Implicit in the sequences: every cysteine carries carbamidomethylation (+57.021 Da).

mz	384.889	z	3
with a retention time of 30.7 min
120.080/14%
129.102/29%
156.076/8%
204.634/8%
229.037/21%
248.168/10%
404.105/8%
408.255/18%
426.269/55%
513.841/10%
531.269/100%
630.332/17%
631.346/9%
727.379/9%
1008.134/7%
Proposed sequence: KPVTPVCRVP, probability 0.90
Mods: only the fixed ones
Calculated mass: 1151.6485 Da
Intensity explained: 64%
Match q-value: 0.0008
Protein match: Junctional adhesion molecule C (JAM3, Q9BX67)
Residues: 138-147
Order not fixed by the main ion series: K1-T4, C7-P10
Matched peaks: 204.634 b4-18^2+ | 408.255 b4-18 | 426.269 b4 | 531.269 y4 | 630.332 y5 | 727.379 y6

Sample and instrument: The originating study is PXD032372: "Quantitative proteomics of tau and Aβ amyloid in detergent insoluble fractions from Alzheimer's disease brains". This one is from Homo sapiens. The sample: material: frontal cortex; clinical group: Alzheimer's disease. The protein sample was treated with Lys-N for digestion. Instrument used: Orbitrap Eclipse. Fragmentation used: HCD.